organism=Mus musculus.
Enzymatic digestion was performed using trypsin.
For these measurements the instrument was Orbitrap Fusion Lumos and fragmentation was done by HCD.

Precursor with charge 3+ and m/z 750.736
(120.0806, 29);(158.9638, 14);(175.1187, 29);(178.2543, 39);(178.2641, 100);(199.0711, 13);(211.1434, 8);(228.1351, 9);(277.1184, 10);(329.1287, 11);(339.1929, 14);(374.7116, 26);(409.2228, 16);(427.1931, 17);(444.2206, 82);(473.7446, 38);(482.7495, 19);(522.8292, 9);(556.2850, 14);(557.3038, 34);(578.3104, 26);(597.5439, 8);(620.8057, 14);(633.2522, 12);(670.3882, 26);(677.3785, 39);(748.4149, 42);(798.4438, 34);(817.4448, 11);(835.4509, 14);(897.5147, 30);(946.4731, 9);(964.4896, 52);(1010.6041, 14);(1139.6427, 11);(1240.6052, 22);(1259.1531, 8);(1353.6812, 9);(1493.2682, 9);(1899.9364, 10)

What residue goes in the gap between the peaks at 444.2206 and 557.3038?
The distance between the peaks is 113.0832, which fits the residue mass of leucine or isoleucine (L/I), 113.0841.

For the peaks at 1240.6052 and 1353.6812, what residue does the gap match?
The separation is 113.0760, consistent with leucine or isoleucine (L/I) at residue mass 113.0841.

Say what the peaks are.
{"120.0806": "imm. F", "175.1187": "y1+", "211.1434": "int. LP", "228.1351": "int. VQ", "277.1184": "int. EF", "427.1931": "y4-NH3+", "444.2206": "y4+", "557.3038": "y5+", "578.3104": "b3+", "670.3882": "y6+", "677.3785": "b4+", "748.4149": "b5+", "798.4438": "y7+", "817.4448": "b6-H2O+", "835.4509": "b6+", "897.5147": "y8+", "946.4731": "b7-H2O+", "964.4896": "b7+", "1010.6041": "y9+", "1139.6427": "y10+", "1240.6052": "b9+", "1353.6812": "b10+"}

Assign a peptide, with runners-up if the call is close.
(tmtpro)-DSAVASEFELVQLLPGDR
Est. probability: 99%

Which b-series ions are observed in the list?
b3, b4, b5, b6, b7, b9 and b10.

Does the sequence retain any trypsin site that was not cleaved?
None.